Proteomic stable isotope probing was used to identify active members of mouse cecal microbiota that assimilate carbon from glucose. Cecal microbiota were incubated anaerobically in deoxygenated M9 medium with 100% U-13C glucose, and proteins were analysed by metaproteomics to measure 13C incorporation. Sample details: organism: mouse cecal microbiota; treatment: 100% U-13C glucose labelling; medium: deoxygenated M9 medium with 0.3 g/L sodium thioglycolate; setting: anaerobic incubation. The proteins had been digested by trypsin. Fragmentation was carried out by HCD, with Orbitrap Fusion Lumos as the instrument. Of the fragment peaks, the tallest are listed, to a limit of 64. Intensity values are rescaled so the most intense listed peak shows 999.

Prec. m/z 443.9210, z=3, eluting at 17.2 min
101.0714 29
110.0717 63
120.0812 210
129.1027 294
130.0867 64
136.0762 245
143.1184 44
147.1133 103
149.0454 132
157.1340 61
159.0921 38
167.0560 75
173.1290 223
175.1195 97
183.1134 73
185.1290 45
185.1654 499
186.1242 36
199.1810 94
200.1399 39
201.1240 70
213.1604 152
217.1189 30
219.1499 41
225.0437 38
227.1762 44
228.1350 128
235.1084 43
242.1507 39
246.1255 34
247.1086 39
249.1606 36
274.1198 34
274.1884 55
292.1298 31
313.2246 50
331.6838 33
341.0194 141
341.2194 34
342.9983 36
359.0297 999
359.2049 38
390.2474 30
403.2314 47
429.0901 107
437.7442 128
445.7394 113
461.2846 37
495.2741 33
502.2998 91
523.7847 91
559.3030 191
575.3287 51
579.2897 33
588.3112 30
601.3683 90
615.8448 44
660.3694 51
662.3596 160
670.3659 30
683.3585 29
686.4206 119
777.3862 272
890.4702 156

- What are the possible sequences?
  1) VLAGVLDSNASRK, 0.99

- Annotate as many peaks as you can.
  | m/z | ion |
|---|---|
| 147.1133 | y1 +K |
| 390.2474 | y3 +SR |
| 461.2846 | y4 +A |
| 575.3287 | y5 +N |
| 662.3596 | y6 +S |
| 331.6838 | y6++ |
| 777.3862 | y7 +D |
| 890.4702 | y8 +L |
| 445.7394 | y8++ |
| 495.2741 | y9++ +V |
| 523.7847 | y10++ +G |
| 559.3030 | y11++ +A |
| 615.8448 | y12++ +L |
| 213.1604 | b2 +VL |
| 341.2194 | b4 +AG |
| 129.1027 | y1-H2O |
| 130.0867 | y1-NH3 |
| 185.1654 | a2 |
| 313.2246 | a4 |
| 228.1350 | int(AGV) |
| 242.1507 | int(LAG) |

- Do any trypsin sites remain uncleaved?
  1, located after R12.